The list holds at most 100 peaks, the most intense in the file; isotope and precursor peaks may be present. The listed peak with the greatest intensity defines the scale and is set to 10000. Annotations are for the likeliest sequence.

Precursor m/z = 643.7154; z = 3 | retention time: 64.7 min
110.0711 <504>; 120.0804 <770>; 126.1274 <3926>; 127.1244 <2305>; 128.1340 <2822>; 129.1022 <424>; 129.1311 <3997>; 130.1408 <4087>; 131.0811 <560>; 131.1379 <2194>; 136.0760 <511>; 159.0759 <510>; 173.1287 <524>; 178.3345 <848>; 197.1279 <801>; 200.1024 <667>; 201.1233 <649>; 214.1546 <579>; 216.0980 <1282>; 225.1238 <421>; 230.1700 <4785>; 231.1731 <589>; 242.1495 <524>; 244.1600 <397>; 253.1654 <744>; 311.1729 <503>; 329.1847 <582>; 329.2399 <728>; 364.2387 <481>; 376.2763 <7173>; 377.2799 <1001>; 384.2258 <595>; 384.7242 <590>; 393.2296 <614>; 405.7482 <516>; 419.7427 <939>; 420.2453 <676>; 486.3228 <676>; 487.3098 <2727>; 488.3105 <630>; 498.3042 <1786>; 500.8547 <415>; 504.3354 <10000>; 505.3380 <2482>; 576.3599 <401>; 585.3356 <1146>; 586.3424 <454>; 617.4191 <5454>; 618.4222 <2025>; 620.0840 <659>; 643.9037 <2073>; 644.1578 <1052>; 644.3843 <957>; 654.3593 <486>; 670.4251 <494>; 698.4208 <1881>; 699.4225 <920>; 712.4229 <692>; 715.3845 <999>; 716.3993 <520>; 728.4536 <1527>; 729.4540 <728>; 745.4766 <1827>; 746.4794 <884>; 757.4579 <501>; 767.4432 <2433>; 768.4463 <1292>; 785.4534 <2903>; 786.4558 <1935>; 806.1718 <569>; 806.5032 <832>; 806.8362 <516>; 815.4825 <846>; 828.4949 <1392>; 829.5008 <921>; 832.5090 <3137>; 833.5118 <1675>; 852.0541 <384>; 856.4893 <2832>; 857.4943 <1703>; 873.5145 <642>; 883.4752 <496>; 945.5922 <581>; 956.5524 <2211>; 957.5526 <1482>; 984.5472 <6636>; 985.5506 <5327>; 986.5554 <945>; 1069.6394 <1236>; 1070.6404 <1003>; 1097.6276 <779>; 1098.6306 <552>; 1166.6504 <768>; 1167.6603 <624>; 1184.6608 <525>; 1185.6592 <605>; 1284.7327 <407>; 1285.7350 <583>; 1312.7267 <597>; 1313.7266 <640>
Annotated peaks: 126.1274: reporter | 127.1244: reporter | 128.1340: reporter | 129.1311: reporter | 130.1408: reporter | 131.0811: internal SA-28 | 131.1379: reporter | 159.0759: internal SA | 173.1287: internal SL-28 | 200.1024: internal AQ | 201.1233: internal SL | 214.1546: internal QL-28 | 216.0980: internal SQ | 230.1700: cleaved tag | 231.1731: cleaved tag M+1 | 242.1495: internal QL | 244.1600: y(2)-17^2+ | 253.1654: b(2)-17 | 311.1729: internal QLS-18 | 329.1847: internal QLS | 376.2763: y(1) | 377.2799: y(1) M+1 | 384.2258: b(7)-18^2+ | 384.7242: b(7)-18^2+ M+1 | 393.2296: b(7)^2+ | 419.7427: b(8)-18^2+ | 420.2453: b(8)-18^2+ M+1 | 486.3228: y(2)-18 | 487.3098: y(2)-17 | 488.3105: y(2)-17 M+1 | 498.3042: b(4) | 504.3354: y(2) | 505.3380: y(2) M+1 | 585.3356: b(5) | 586.3424: b(5) M+1 | 617.4191: y(3) | 618.4222: y(3) M+1 | 670.4251: a(6) | 698.4208: b(6) | 699.4225: b(6) M+1 | 728.4536: y(4)-17 | 729.4540: y(4)-17 M+1 | 745.4766: y(4) | 746.4794: y(4) M+1 | 757.4579: a(7) | 767.4432: b(7)-18 | 768.4463: b(7)-18 M+1 | 785.4534: b(7) | 786.4558: b(7) M+1 | 815.4825: y(5)-17 | 828.4949: a(8) | 829.5008: a(8) M+1 | 832.5090: y(5) | 833.5118: y(5) M+1 | 856.4893: b(8) | 857.4943: b(8) M+1 | 945.5922: y(6) | 956.5524: a(9) | 957.5526: a(9) M+1 | 984.5472: b(9) | 985.5506: b(9) M+1 | 986.5554: b(9) M+2 | 1069.6394: a(10) | 1070.6404: a(10) M+1 | 1097.6276: b(10) | 1098.6306: b(10) M+1 | 1166.6504: b(11)-18 | 1167.6603: b(11)-18 M+1 | 1184.6608: b(11) | 1185.6592: b(11) M+1 | 1284.7327: a(12) | 1285.7350: a(12) M+1 | 1312.7267: b(12) | 1313.7266: b(12) M+1
Ranking: {"IRIDSLSAQLSQLQK(tmt)": "confident"}
Theoretical neutral mass: 1928.1258 Da
Bond coverage: 11 of 14
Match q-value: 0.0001
Protein match: Prelamin-A/C (LMNA, P02545)
Location: 297-311
Species: Homo sapiens
Precursor neutral mass: 1928.124 Da
Residues whose order the peaks leave open: I1-D4

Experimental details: Sample species: Homo sapiens. Cleaved with trypsin. Fragment spectra were generated by HCD and measured on Orbitrap Fusion Lumos.